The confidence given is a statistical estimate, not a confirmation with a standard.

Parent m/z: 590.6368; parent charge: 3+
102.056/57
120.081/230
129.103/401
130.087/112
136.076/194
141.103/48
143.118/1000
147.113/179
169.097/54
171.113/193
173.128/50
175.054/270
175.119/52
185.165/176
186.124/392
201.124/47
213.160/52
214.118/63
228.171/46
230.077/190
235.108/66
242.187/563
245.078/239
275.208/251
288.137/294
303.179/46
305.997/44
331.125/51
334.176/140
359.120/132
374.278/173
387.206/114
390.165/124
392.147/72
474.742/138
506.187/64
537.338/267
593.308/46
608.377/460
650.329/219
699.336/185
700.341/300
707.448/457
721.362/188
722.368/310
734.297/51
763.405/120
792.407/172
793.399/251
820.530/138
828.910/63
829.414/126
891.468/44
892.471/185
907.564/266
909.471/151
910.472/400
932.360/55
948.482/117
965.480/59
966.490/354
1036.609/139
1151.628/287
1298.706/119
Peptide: IGGDEFDESIVAYVKK (high)
Formula: C80H124N18O27
Calculated monoisotopic mass: 1768.8883 Da
Precursor mass error: +0.1 ppm
Matched intensity: 47%
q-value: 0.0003
Protein: Cell shape-determining protein MreB (mreB2, Q18B05)
Precursor neutral mass: 1768.889 Da
Order not shown by the fragments: G3-E5
Interpreted peaks:
* 143.118 = a2
* 608.377 = y5
* 707.448 = y6
* 129.103 = y1-H2O
* 1151.628 = y10
* 537.338 = y4
* 907.564 = y8
* 275.208 = y2
* 120.081 = imm. F
* 136.076 = imm. Y
* 171.113 = b2
* 230.077 = GGD internal
* 147.113 = y1
* 374.278 = y3
* 334.176 = VAY internal
* 1036.609 = y9
* 820.530 = y7
* 359.120 = GGDE internal
* 1298.706 = y11
* 130.087 = y1-NH3
* 392.147 = DEF internal
* 828.910 = y15^2+
* 102.056 = imm. E
* 932.360 = b9-H2O
* 734.297 = b7

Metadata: In terms of species, the sample is from Clostridioides difficile 630. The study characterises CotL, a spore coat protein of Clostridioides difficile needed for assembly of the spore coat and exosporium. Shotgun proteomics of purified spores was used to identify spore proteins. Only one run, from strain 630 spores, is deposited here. Sample conditions: strain: 630; material: spores; extract: total spore proteins, urea 8 M. Enzyme used for proteolysis: trypsin. Which instrument and fragmentation? Q Exactive HF and HCD.